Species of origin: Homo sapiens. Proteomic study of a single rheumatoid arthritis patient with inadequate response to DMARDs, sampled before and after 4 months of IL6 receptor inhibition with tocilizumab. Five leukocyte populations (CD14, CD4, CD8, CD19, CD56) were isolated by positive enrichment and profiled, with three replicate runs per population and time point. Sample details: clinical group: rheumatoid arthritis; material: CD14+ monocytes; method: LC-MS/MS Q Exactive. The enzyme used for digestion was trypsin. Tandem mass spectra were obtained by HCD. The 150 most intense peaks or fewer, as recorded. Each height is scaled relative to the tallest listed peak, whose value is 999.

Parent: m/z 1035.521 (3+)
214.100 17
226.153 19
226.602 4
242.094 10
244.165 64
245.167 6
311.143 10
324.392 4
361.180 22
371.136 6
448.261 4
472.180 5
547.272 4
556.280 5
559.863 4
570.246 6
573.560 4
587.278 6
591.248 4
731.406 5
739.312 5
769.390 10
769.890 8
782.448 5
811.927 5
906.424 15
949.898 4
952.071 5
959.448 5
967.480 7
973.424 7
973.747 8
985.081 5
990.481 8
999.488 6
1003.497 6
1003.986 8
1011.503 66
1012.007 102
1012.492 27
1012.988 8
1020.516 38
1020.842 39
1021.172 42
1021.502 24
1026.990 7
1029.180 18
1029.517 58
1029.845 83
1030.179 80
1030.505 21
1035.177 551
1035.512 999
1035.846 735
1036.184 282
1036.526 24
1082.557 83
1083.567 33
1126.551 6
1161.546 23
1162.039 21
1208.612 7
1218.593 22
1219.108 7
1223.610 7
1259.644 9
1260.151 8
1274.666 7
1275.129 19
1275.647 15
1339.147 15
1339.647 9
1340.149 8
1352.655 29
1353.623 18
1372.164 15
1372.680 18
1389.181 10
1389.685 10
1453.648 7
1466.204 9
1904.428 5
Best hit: NGRVEIIANDQGNRITPSYVAFTPEGER isolated at M+1 (good)
Mods: none; Chemical formula: C133H211N41O45; Calculated monoisotopic mass: 3102.5483 Da; Explained intensity: 84%; Protein: Endoplasmic reticulum chaperone BiP (HSPA5, P11021); Position in protein: 47-74; Protein's organism: Homo sapiens
Fragment assignments:
311.143 b3-NH3
361.180 y3
556.280 b5
570.246 y5-NH3
587.278 y5
769.390 b14^2
769.890 b14^2 13C
782.448 b7
906.424 y8
1011.503 y18^2
1012.007 y18^2 13C
1029.180 prec-H2O^3
1029.517 prec-NH3^3
1029.845 prec-NH3^3 13C
1030.179 prec-NH3^3 13C2
1030.505 prec-NH3^3 13C3
1035.177 prec^3
1035.512 prec^3 13C
1035.846 prec^3 13C2
1036.184 prec^3 13C3
1082.557 b10
1083.567 b10 13C
1126.551 b21-NH3^2
1161.546 y21^2
1162.039 y21^2 13C
1208.612 b22^2
1339.147 y24^2
1339.647 y24^2 13C
1340.149 y24^2 13C2
1352.655 y12
1372.164 b25^2